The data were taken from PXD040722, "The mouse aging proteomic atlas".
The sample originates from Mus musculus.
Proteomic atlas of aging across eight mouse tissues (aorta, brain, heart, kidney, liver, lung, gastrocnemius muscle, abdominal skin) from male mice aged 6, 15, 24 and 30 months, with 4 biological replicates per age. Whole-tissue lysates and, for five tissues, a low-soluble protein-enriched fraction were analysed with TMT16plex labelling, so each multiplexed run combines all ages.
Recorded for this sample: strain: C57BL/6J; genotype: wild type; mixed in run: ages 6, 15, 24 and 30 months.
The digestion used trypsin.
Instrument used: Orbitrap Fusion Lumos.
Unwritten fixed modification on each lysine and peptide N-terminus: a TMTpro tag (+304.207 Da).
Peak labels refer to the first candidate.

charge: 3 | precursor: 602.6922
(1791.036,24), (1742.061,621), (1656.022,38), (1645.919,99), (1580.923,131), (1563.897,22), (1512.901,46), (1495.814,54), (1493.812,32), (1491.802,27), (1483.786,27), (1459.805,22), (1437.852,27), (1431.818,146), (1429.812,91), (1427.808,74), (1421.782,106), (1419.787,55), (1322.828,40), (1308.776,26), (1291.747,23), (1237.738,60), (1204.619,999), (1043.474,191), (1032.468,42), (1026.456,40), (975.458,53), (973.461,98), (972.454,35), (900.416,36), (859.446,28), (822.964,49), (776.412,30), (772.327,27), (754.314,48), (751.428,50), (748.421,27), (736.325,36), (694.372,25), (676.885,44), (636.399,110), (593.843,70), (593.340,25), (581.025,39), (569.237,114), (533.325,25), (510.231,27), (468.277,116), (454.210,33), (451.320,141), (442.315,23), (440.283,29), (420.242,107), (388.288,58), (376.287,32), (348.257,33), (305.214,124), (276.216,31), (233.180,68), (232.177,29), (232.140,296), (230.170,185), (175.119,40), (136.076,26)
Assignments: 305.214 (whole tag), 420.242 (b1+), 442.315 (y2++), 451.320 (y1+), 533.325 (b2+), 748.421 (a4+), 776.412 (b4+), 859.446 (b5-CH4SO+), 1291.747 (b6-CH4SO+), 1322.828 (y6-CH4SO+)
Top hit: DINEM(+15.99)KK
Match confidence: fairly confident, 90%
Modifications: oxidation on M5
Formula: C60[13C]21H139N13[15N]6O23S
Bond coverage: 5 of 6
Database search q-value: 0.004
From protein: Solute carrier family 2, facilitated glucose transporter member 2 (Slc2a2, P14246)
Location: 271-277
Observed mass: 1805.055 Da
Stretches of unproven order: N3-E4